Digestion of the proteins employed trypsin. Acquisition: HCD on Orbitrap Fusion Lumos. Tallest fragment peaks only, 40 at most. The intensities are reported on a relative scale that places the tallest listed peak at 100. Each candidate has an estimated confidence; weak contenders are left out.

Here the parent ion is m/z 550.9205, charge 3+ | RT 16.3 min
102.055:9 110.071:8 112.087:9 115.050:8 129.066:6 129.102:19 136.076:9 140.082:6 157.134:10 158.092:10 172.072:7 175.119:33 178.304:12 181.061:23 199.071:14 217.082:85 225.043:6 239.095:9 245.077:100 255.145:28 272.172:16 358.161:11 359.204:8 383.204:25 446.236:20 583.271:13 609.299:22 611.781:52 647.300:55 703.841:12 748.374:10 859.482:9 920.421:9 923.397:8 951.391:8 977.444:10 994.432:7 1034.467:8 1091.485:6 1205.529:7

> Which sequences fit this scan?
  DELAGGGGGGDRYSSPR, 99%

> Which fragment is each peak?
imm(E)	102.055
imm(R-NH3)	112.087
int GG	115.050
int AG	129.066
imm(Y)	136.076
y(1)-NH3	158.092
int GGG	172.072
y(1)	175.119
a(2)	217.082
b(2)	245.077
y(2)-NH3	255.145
y(2)	272.172
b(3)	358.161
y(3)	359.204
y(6)^2	383.204
y(4)	446.236
y(12)^2	583.271
y(5)	609.299
y(13)^2	611.781
y(14)^2	647.300
y(15)^2	703.841
y(6)-NH3	748.374
y(8)-NH3	920.421
y(9)-NH3	977.444
y(10)-NH3	1034.467
y(11)-NH3	1091.485
b(13)	1205.529

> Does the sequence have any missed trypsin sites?
Count: 1. Location: after R12.